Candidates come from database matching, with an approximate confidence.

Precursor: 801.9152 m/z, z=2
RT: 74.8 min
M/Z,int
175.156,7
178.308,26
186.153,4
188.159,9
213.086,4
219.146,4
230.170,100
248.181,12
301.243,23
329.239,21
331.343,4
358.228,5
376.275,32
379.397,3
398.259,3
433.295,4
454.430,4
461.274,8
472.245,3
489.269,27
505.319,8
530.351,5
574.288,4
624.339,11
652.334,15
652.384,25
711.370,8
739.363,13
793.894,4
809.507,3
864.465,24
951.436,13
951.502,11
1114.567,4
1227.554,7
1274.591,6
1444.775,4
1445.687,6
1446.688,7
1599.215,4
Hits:
- (tmt)-VC(cam)YSPDFEK(tmt) - 0.99
Chemical formula: C67[13C]8H113N13[15N]2O21S | Theoretical neutral mass: 1601.8165 Da | Share of listed intensity explained: 74% | Neutral mass: 1601.816 Da | Residues whose order the peaks leave open: P5-D6
Annotated peaks:
213.086	internal-PD
230.170	tag ion
301.243	a1
329.239	b1
376.275	y1
461.274	a2
489.269	b2
505.319	y2
624.339	a3
652.334	b3
652.384	y3
711.370	a4
739.363	b4
864.465	y5
951.436	b6
951.502	y6
1114.567	y7
1227.554	b8
1274.591	y8

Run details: Sample from Mus musculus. Gnotobiotic mice were colonized with a bacterial consortium, a fungal consortium, both, or kept germ-free to study how gut fungi change the host proteome. Jejunal tissue was analysed with TMT 6-plex labelling, with several samples mixed in each run. The digestion used trypsin. Peptides were fragmented with HCD and the spectra were recorded on Orbitrap Fusion Lumos.